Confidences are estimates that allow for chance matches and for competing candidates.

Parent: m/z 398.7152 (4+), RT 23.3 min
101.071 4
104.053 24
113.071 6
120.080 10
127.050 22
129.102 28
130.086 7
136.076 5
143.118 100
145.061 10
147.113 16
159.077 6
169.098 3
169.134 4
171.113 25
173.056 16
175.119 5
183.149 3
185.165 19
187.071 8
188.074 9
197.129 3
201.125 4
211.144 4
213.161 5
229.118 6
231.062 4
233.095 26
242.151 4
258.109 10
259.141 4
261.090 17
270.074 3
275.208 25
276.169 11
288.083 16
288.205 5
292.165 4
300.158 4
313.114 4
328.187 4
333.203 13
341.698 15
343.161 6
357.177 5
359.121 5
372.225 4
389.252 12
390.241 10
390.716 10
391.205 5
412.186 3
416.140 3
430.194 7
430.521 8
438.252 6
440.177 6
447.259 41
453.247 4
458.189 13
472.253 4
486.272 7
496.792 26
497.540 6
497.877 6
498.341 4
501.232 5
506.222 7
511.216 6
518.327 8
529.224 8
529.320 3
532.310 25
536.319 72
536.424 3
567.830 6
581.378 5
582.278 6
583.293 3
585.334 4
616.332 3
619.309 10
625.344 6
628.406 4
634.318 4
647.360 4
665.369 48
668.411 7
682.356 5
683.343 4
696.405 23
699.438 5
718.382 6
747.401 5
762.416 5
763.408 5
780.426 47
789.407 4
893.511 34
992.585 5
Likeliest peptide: GIGDDAAVIDFKDKK
Match probability: 99%
PTMs: none
Chemical formula: C70H114N18O24
Intensity explained: 57%
Bond coverage: 11 of 14
Organism: Cellulophaga lytica
Precursor neutral mass: 1590.832 Da
Residues the ladder does not order: G1-I2, G3-D4, K12-D13
Marked peaks:
* 120.08 = immonium F
* 129.10 = y1-H2O
* 130.09 = y1-NH3
* 143.12 = a2
* 145.06 = int GD-CO
* 147.11 = y1
* 159.08 = int DA-CO
* 171.11 = b2
* 173.06 = int GD
* 185.17 = int VI-CO
* 187.07 = int DA
* 201.13 = int ID-CO
* 213.16 = int VI
* 229.12 = int ID
* 231.06 = int DD
* 242.15 = int AAV
* 258.11 = int DAA
* 275.21 = y2
* 276.17 = int FK
* 288.08 = int GDD
* 328.19 = int VID
* 333.20 = y5++
* 343.16 = b4
* 357.18 = int DAAV
* 359.12 = int GDDA
* 372.23 = y3-H2O
* 390.72 = y6++
* 430.19 = a5
* 438.25 = y7-H2O++
* 440.18 = b5-H2O
* 447.26 = y7++
* 458.19 = b5
* 496.79 = y8++
* 501.23 = a6
* 506.22 = int DFKD
* 511.22 = b6-H2O
* 518.33 = y4
* 529.22 = b6
* 532.31 = y9++
* 567.83 = y10++
* 616.33 = y11-H2O++
* 625.34 = y11++
* 762.42 = y6-H2O
* 780.43 = y6
* 893.51 = y7
* 992.59 = y8

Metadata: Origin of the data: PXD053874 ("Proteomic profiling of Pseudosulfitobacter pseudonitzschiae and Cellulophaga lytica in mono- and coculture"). Species listed for the study: Cellulophaga lytica and Pseudosulfitobacter pseudonitzschiae. Recorded for this sample: material: cells from agar colonies; medium: RMAR agar (1.2% agar). Digestion enzyme: trypsin. The peptide ions were fragmented by HCD; the mass spectrometer was Orbitrap Exploris 480.